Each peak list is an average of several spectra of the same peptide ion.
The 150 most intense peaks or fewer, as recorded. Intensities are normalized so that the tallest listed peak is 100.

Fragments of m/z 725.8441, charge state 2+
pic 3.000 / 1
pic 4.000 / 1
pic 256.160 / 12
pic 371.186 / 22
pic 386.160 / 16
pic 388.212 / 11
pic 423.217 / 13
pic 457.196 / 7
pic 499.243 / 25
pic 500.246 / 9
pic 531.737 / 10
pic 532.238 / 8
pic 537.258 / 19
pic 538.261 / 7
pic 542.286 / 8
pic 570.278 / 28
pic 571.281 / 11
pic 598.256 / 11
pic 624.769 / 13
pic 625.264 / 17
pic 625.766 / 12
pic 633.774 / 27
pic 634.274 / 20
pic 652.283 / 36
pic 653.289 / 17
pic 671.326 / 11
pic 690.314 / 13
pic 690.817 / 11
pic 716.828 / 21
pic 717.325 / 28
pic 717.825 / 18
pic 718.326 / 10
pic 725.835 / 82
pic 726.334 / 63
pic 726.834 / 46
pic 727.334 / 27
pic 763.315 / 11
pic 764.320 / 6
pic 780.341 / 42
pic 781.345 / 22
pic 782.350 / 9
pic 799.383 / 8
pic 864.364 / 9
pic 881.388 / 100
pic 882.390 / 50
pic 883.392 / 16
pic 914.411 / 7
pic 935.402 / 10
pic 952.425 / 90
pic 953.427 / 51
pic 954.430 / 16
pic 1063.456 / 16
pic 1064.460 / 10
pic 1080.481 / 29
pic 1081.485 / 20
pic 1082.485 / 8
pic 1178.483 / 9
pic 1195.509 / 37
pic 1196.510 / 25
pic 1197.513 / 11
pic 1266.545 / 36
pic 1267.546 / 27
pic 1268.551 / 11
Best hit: ALADQATQDNFEK
Match probability: 0.99
Modifications: none; Elemental formula: C61H95N17O24; Calculated mass: 1449.6736 Da; Backbone bonds with an ion: 10 of 12; Protein: NADP-dependent malic enzyme, chloroplastic (MOD1, P16243); Location: 567-579; Taxon: Zea mays; Order not shown by the fragments: F11-K13
Assigned peaks: 423.217 -> y3 | 537.258 -> y4 | 652.283 -> y5 | 780.341 -> y6 | 881.388 -> y7 | 952.425 -> y8 | 1080.481 -> y9 | 1195.509 -> y10 | 598.256 -> y10 2+ | 1266.545 -> y11 | 633.774 -> y11 2+ | 690.314 -> y12 2+ | 256.160 -> b3 | 371.186 -> b4 | 499.243 -> b5 | 570.278 -> b6 | 671.326 -> b7 | 799.383 -> b8 | 914.411 -> b9 | 763.315 -> y6-NH3 | 864.364 -> y7-NH3 | 935.402 -> y8-NH3 | 1063.456 -> y9-NH3 | 531.737 -> y9-H2O 2+ | 1178.483 -> y10-NH3 | 624.769 -> y11-H2O 2+ | 625.264 -> y11-NH3 2+ | 542.286 -> a6 | 716.828 -> prec-H2O 2+ | 717.325 -> prec-NH3 2+ | 725.835 -> prec 2+ | 386.160 -> internal ADQA | 500.246 -> b5 isotope | 532.238 -> y9-H2O 2+ isotope | 538.261 -> y4 isotope | 571.281 -> b6 isotope | 625.766 -> y11-NH3 2+ isotope | 634.274 -> y11 2+ isotope | 653.289 -> y5 isotope | 690.817 -> y12 2+ isotope | 717.825 -> prec-NH3 2+ isotope | 718.326 -> prec-NH3 2+ 2nd isotope | 726.334 -> prec 2+ isotope | 726.834 -> prec 2+ 2nd isotope | 727.334 -> prec 2+ 3rd isotope | 764.320 -> y6-NH3 isotope | 781.345 -> y6 isotope | 782.350 -> y6 2nd isotope | 882.390 -> y7 isotope | 883.392 -> y7 2nd isotope | 953.427 -> y8 isotope | 954.430 -> y8 2nd isotope | 1064.460 -> y9-NH3 isotope | 1081.485 -> y9 isotope | 1082.485 -> y9 2nd isotope | 1196.510 -> y10 isotope | 1197.513 -> y10 2nd isotope | 1267.546 -> y11 isotope | 1268.551 -> y11 2nd isotope

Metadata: Source species: Zea mays. MS2 fragmentation method: CID.